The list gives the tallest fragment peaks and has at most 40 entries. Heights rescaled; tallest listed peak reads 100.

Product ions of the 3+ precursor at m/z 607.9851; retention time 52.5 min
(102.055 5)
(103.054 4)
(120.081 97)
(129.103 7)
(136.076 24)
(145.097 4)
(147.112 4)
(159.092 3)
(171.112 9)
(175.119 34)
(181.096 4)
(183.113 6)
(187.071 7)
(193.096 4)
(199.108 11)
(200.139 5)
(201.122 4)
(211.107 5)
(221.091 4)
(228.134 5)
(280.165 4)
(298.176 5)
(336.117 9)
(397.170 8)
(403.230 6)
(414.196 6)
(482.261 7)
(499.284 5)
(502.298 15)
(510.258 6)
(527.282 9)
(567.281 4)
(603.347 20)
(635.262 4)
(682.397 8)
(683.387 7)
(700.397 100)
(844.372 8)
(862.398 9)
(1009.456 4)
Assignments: 102.055 is imm E, 120.081 is imm F, 136.076 is imm Y, 171.112 is internal GI, 175.119 is y1, 181.096 is internal PT-H2O, 183.113 is internal TV-H2O, 187.071 is internal EG, 193.096 is internal GY-CO, 199.108 is internal PT, 200.139 is a2, 201.122 is internal TV, 211.107 is b2-NH3, 221.091 is internal GY, 228.134 is b2, 280.165 is internal PTV-H2O, 298.176 is internal PTV, 336.117 is internal GYD, 397.170 is b4-NH3, 403.230 is y3, 414.196 is b4, 499.284 is a5, 502.298 is y4, 510.258 is b5-NH3, 527.282 is b5, 567.281 is b6-NH3, 603.347 is y5, 700.397 is y6, 862.398 is b8, 1009.456 is b9
Best candidate: QVEGIGYDFIPTVLDR
Conf.: 99%
Other possibilities: none in contention
PTMs: none
Formula: C83H128N20O26
Matched intensity: 88%
Cleavages seen: 10 of 15
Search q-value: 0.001
Precursor neutral mass: 1820.933 Da
Order taken from the database: Q1-V2, E3-G4, G6-D8, L14-D15

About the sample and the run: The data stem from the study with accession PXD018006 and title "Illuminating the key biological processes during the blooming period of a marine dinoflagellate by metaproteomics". Source species: Prorocentrum donghaiense. Sample conditions: material: cells (field phytoplankton); setting: coastal sea, dinoflagellate bloom area; extract: tryptic peptides, high-pH reversed-phase fraction. The proteins underwent trypsin digestion. Setup: Q Exactive HF, HCD.